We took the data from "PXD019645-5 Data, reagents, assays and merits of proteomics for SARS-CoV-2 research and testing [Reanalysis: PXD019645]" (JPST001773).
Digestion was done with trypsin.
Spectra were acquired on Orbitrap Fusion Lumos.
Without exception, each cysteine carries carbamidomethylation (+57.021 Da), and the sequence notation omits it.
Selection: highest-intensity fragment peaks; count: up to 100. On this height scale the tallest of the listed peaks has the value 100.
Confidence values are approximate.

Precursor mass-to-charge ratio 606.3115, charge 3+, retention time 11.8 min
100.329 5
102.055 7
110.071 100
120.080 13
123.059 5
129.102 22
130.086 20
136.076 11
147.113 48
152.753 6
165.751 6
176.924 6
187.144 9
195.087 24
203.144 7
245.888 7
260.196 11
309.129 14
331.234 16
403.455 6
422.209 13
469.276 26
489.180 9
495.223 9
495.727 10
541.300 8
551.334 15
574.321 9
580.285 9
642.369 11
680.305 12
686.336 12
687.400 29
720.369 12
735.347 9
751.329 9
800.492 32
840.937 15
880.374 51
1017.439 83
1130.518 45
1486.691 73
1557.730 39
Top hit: HGNLEEAEHLLQDAIK
Chance of being right: 99%
Modified residues: none; Elemental formula: C78H125N23O27; Monoisotopic mass: 1815.9115 Da; Precursor error: +0.6 ppm; Cleavages seen: 13 of 15; Measured neutral mass: 1815.913 Da; Order taken from the database: H1-G2
Peak labels: imm(H) 110.071; b9 1017.439; b13 1486.691; b8 880.374; y1 147.113; b10 1130.518; b14 1557.730; y7 800.492; y6 687.400; y8++ 469.276; b2 195.087; y1-H2O 129.102; y1-NH3 130.086; y3 331.234; b3 309.129; b4 422.209; b12++ 686.336; b6 680.305; y2 260.196; b13-NH3++ 735.347; b7 751.329; y5 574.321; imm(E) 102.055